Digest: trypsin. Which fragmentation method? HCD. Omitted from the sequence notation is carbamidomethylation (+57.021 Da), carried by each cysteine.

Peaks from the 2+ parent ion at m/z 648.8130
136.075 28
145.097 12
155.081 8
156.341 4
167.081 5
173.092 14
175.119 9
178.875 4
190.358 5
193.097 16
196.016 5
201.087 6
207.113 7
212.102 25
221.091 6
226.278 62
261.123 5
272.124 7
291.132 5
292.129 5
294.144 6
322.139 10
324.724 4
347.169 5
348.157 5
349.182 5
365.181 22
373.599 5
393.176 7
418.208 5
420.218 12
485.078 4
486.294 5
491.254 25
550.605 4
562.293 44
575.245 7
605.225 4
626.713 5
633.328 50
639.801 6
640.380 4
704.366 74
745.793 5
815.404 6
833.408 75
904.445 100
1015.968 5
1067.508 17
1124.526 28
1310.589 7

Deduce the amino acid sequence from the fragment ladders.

The precursor at m/z 648.8130, charge 2+, has a neutral mass of 1295.611 Da.

y series, read from the C-terminus, beginning at water plus a proton (19.018):
y1 175.119: +156.101 = R
y3 349.182: +174.063 = perhaps S + S
y4 420.218: +71.036 = A
y5 491.254: +71.036 = A
y6 562.293: +71.039 = A
y7 633.328: +71.035 = A
y8 704.366: +71.038 = A
y9 833.408: +129.042 = E
y10 904.445: +71.037 = A
y11 1067.508: +163.063 = Y
y12 1124.526: +57.018 = G
What is left from the last y ion to MH+: 172.09 = a gap that could be A + T

We read the b series from the N-terminus, starting from a proton (1.007):
b2 173.092: +172.085 = a gap that could be A + T
b4 393.176: +220.084 = a gap that could be G + Y

Putting the steps together: {172.085}GYAEAAAAA{174.063}R. This is not a full sequence.

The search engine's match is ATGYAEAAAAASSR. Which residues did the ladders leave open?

The gap of 172.085 is AT, calculated 172.085.
The gap of 174.063 is SS, calculated 174.064.
Whole peptide: calculated 1295.611 Da, measured 1295.611.

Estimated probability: 0.99
Ion assignments: Imm-Y = 136.08, a2 = 145.10, b2-H2O = 155.08, b2 = 173.09, y1 = 175.12, internal GY-CO = 193.10, internal AE = 201.09, b3-H2O = 212.10, internal GY = 221.09, internal AEA = 272.12, internal GYA = 292.13, internal TGY = 322.14, y3 = 349.18, a4 = 365.18, b4 = 393.18, y4 = 420.22, y5 = 491.25, y6 = 562.29, b6-H2O = 575.25, y7 = 633.33, parent-H2O++ = 639.80, y8 = 704.37, y9-H2O = 815.40, y9 = 833.41, y10 = 904.45, y11 = 1067.51, y12 = 1124.53